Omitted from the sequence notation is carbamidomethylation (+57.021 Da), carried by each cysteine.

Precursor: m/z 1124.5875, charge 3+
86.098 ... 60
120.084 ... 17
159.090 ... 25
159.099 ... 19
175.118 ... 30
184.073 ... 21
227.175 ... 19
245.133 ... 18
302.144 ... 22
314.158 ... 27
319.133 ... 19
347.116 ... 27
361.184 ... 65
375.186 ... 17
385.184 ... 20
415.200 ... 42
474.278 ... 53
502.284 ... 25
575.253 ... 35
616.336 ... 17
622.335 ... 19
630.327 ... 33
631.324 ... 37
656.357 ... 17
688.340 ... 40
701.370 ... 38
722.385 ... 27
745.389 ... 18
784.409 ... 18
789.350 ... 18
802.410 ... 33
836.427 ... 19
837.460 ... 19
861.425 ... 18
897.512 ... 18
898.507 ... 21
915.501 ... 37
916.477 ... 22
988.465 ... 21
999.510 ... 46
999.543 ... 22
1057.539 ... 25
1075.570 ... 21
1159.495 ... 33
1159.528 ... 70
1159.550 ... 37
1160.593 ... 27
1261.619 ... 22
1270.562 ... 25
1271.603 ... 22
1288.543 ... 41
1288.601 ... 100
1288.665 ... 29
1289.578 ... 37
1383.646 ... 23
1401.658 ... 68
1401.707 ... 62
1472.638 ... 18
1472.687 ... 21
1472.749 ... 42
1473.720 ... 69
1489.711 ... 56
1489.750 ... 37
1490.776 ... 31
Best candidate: GPFSLQATLCWLDLLLAALECYNTFIGER [90%]
Molecular formula: C154H235N37O44S2
Error: +20.1 ppm
Explained intensity: 40%
Bond coverage: 16 of 28
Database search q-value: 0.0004
Measured neutral mass: 3370.741 Da
Residues the ladder does not order: G1-F3, S4-Q6, C10-W11, L14-A17, C21-Y22, T24-I26, G27-E28
Marked peaks:
86.098 → immonium L/I
159.090 → immonium W
175.118 → y1
302.144 → b3
361.184 → y3
415.200 → internal-WLD
630.327 → b6
701.370 → b7
722.385 → y6
784.409 → b8-18
802.410 → b8
836.427 → y7
915.501 → b9
999.510 → y17^2
1159.528 → y9
1261.619 → b11
1270.562 → y10-18
1288.543 → y10
1383.646 → y11-18
1401.658 → y11
1472.687 → y12
1489.711 → b13

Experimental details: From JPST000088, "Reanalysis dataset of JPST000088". Origin (species): Homo sapiens. Digestion of the proteins employed trypsin. MS used: TripleTOF 5600.